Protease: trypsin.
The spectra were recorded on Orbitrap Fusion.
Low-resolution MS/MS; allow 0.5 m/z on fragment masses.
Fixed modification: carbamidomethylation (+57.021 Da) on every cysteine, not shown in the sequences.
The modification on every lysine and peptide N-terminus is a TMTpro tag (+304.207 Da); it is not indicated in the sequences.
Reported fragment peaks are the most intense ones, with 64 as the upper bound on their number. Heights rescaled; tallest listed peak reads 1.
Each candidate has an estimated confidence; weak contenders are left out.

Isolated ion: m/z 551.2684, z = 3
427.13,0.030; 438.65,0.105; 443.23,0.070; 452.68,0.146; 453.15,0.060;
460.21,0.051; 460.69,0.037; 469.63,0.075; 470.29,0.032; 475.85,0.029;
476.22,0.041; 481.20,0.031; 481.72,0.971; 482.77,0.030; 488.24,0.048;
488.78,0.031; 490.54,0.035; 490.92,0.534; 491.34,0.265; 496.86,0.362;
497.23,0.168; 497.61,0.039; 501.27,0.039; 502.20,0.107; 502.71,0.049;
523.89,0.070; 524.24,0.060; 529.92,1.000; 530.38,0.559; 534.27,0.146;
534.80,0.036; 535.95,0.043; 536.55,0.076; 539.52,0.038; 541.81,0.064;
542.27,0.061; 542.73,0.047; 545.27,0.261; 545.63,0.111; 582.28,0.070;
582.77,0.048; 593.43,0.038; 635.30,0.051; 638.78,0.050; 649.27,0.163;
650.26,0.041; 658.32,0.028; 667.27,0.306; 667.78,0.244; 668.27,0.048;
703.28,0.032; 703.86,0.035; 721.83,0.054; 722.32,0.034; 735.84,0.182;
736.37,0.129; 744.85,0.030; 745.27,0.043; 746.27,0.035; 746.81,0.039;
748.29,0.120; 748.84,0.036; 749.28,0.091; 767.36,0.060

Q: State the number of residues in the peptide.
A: The peptide has 11 residues.

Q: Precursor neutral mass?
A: M = (m/z − 1.00728) × 3 = 1650.783 Da.

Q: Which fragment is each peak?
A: [(649.27, "y5"), (748.29, "y6"), (767.36, "b4"), (452.68, "b5++"), (502.20, "b6++"), (667.27, "b9++"), (735.84, "b10++"), (490.92, "b10+++"), (545.27, "precursor-H2O+++"), (650.26, "y5 13C")]

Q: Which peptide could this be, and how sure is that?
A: {"LSM[+15.9949]DHVCLGHY": "confident, 99%"}

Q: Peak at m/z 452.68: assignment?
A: m/z 452.68: b5++, the first 5 residues (LSMDH), charge 2+.

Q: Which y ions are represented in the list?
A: y5 and y6.